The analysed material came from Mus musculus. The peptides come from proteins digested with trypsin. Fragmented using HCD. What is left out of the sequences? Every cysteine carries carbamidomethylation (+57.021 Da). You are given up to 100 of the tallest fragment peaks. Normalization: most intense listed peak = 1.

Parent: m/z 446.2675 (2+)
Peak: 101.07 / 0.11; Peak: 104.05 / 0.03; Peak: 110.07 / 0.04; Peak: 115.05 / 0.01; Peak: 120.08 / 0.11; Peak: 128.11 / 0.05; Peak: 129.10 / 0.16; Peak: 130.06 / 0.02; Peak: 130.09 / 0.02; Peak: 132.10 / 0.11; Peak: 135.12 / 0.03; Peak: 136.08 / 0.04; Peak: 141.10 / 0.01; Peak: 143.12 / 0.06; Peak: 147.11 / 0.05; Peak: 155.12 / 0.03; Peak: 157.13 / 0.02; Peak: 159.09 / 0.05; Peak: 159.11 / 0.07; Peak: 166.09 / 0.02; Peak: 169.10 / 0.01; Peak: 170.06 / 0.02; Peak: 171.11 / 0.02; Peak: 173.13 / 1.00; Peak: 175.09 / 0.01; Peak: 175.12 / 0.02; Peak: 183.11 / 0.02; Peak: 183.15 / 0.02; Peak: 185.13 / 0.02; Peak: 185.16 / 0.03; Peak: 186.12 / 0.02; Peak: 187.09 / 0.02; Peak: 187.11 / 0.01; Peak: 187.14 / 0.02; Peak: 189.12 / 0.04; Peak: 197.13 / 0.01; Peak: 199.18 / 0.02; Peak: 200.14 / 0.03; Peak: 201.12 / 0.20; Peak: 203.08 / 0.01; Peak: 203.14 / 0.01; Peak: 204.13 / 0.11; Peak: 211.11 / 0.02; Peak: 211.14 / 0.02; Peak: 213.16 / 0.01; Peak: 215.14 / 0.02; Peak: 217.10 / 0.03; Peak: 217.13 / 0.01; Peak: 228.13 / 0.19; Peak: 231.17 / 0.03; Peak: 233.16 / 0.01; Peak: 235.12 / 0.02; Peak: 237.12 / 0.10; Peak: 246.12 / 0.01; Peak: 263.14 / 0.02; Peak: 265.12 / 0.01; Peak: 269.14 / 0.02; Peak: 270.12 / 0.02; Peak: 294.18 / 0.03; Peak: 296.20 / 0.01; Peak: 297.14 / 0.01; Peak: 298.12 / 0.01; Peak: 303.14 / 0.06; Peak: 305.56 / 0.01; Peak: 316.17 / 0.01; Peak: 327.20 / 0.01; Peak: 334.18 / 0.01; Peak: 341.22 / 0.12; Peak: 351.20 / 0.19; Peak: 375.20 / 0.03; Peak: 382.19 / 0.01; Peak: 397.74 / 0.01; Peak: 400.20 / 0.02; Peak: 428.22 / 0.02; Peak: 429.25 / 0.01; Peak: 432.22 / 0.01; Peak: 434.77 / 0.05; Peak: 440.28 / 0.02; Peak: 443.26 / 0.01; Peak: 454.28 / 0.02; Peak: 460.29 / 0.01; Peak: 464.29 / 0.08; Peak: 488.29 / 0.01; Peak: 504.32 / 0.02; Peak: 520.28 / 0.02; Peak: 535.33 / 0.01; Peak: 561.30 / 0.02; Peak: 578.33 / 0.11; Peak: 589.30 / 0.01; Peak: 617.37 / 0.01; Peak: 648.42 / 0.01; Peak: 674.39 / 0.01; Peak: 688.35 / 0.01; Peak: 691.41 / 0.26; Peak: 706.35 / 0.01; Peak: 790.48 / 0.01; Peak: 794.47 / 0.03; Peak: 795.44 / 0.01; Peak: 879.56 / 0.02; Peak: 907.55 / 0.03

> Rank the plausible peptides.
TVINLFGK - 0.99

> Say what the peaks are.
a2 at 173.13 | y6 at 691.41 | b2 at 201.12 | y3 at 351.20 | int(IN) at 228.13 | y1-H2O at 129.10 | int(INL) at 341.22 | y2 at 204.13 | immonium F at 120.08 | y5 at 578.33 | y4 at 464.29 | y1 at 147.11 | int(IN-CO) at 200.14 | int(VI-CO) at 185.16 | int(NLF) at 375.20 | y2-H2O at 186.12 | y5-NH3 at 561.30 | y1-NH3 at 130.09 | int(VINL) at 440.28 | b2-H2O at 183.11 | y2-NH3 at 187.11 | int(NLFG) at 432.22 | b3-H2O at 296.20 | y7 at 790.48 | int(INLF) at 488.29 | int(VI) at 213.16 | y6-NH3 at 674.39 | int(VIN) at 327.20 | y3-NH3 at 334.18

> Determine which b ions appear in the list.
b2.

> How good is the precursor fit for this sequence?
From the calculated m/z, 446.2686, an error of -2.4 ppm follows.

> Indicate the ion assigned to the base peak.
m/z 173.13 is due to a2, that is, the first 2 residues (TV), charge 1+, minus CO.